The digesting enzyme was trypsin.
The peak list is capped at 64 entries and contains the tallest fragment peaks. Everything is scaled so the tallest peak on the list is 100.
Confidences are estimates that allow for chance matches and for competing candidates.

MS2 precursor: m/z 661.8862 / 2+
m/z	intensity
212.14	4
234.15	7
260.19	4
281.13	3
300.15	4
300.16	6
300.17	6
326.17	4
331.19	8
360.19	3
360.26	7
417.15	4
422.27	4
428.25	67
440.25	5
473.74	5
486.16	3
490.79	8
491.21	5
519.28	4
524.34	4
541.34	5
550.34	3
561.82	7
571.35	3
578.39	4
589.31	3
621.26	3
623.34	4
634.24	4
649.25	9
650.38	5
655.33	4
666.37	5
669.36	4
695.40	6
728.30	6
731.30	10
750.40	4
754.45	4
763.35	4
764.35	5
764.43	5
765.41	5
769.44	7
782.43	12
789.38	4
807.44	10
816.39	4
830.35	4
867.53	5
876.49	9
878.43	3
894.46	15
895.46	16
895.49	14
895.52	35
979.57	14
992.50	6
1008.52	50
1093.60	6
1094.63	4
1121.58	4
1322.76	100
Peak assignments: 1322.76 p; 428.25 y4; 895.52 b8; 979.57 y9; 782.43 b7; 331.19 y3; 769.44 y7; 234.15 y2; 1093.60 y10; 765.41 b7-NH3; 867.53 a8; 764.43 b7-H2O; 541.34 y5; 669.36 b6; 212.14 b2-H2O; 326.17 b6-H2O++
Peptide matches:
* KTNPLDLLPPSK - confident, 99%
PTMs: none
Theoretical neutral mass: 1321.7606 Da
Backbone bonds with an ion: 8 of 11
Species: Plasmodium berghei
Observed mass: 1321.758 Da
Residues whose order the peaks leave open: K1-T2, P4-L5, S11-K12